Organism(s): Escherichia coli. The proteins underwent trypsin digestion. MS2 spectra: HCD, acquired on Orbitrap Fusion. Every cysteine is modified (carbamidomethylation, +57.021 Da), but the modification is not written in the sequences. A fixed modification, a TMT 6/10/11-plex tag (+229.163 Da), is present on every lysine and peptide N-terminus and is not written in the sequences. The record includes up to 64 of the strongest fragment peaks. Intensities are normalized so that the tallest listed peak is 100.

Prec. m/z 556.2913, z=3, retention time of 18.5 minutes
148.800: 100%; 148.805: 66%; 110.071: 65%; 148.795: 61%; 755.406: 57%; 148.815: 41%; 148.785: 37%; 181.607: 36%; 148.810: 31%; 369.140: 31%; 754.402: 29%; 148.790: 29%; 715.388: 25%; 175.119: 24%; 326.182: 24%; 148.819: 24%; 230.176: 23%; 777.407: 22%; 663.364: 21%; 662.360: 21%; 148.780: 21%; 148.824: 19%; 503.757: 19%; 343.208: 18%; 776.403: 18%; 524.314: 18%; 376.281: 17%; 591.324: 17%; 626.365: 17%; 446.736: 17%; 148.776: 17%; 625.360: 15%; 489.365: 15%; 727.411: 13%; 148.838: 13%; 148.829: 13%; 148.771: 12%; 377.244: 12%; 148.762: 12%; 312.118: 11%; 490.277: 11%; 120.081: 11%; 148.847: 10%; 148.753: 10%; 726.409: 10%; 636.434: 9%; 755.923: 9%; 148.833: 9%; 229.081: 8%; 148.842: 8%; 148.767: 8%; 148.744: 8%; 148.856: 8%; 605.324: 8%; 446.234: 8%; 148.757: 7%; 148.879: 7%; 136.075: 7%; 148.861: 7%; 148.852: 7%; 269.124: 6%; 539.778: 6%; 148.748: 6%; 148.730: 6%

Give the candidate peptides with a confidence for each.
FFTEHNATFPAR
Reliability: very strong, 99%

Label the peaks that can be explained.
imm. H 110.071; imm. F 120.081; y1+ 175.119; y3-NH3+ 326.182; y3+ 343.208; b1+ 377.244; b5++ 446.234; y4+ 490.277; b2+ 524.314; y5+ 591.324; b3+ 625.360; y6+ 662.360; b4+ 754.402; y7+ 776.403